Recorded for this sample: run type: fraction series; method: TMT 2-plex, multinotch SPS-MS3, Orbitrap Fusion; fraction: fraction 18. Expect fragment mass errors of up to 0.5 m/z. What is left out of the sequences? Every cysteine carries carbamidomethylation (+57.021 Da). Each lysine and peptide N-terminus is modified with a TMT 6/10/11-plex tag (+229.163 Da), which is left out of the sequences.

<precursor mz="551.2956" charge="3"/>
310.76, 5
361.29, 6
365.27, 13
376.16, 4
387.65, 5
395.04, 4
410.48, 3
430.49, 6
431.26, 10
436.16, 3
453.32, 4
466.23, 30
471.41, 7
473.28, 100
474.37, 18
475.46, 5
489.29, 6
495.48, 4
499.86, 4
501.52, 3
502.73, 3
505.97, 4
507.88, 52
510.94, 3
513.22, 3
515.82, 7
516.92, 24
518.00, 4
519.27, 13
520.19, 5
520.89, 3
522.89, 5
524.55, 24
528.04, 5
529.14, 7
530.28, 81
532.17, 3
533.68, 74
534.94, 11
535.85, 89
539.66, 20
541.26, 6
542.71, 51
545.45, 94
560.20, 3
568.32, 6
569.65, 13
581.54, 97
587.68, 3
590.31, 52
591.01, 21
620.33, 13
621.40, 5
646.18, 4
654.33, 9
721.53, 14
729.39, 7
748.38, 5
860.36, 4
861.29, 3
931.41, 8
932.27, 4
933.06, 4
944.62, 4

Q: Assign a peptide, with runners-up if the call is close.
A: AHYQMATM(ox)PK
Posterior probability: 0.98

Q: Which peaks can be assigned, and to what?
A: b4++ 365.27, y1 376.16, b6++ 466.23, y2 473.28, y2 M+1 474.37, b7-H2O++ 507.88, b7++ 516.92, parent-H2O+++ 545.45, b8++ 590.31, y3 620.33, y3 M+1 621.40, y4 721.53, b4 729.39, b5 860.36, b6 931.41, b6 M+1 932.27

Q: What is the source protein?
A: Uncharacterized protein YMR178W (YMR178W, Q03219), residues 119 to 128.

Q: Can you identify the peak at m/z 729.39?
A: m/z 729.39 is identified as b4, representing the first 4 residues (AHYQ), charge 1+.